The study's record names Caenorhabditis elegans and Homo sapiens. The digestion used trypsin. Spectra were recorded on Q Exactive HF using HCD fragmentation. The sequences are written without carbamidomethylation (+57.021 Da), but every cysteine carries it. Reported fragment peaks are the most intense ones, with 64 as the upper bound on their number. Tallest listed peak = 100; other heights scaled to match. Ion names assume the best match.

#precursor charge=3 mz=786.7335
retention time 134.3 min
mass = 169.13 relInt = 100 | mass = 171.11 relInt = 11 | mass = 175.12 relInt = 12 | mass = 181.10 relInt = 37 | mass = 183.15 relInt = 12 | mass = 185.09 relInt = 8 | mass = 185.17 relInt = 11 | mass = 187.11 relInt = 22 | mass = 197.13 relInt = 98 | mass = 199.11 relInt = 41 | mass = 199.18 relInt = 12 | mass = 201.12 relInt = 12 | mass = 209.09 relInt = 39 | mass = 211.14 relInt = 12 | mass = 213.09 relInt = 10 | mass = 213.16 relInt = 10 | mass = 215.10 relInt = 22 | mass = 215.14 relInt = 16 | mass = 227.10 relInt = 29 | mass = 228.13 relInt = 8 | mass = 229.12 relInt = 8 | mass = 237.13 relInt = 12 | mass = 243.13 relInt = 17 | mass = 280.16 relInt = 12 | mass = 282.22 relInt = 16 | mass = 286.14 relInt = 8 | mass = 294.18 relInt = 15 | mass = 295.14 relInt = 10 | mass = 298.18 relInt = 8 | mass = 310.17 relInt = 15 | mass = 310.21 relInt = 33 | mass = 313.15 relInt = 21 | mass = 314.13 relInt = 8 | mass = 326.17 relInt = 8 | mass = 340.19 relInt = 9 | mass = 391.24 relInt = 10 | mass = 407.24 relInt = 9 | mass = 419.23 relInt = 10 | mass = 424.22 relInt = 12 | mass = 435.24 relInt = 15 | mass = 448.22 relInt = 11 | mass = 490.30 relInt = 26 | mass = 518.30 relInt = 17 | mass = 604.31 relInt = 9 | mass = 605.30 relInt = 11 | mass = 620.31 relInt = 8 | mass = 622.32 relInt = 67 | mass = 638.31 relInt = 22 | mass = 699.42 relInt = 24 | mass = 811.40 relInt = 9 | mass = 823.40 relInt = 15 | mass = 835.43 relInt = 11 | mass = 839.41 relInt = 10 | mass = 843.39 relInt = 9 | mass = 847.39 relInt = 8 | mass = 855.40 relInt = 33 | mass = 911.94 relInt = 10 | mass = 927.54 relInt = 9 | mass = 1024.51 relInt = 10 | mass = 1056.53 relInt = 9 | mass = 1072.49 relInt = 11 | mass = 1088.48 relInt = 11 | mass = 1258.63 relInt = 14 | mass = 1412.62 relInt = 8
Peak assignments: 310.17 = y2 +YK, 424.22 = y3 +N, 622.32 = y5 +PT, 835.43 = y8 +GGV, 1412.62 = y12, 855.40 = y15^2+ +PTV, 911.94 = y16^2+ +I, 227.10 = b2 +EP, 340.19 = b3 +I, 604.31 = y5-H2O, 605.30 = y5-NH3, 209.09 = b2-H2O, 419.23 = b4-H2O, 518.30 = b5-H2O, 199.11 = a2, 280.16 = PTV-H2O internal, 295.14 = PTN-H2O internal, 298.18 = PTV internal, 310.21 = IPV internal, 313.15 = PTN internal, 435.24 = PTVH internal
First choice: EPIPVIPTVHYNM(+31.99)GGVPTNYK
P(correct): 0.40
Alternatives: another sequence or form (confidence 0.60)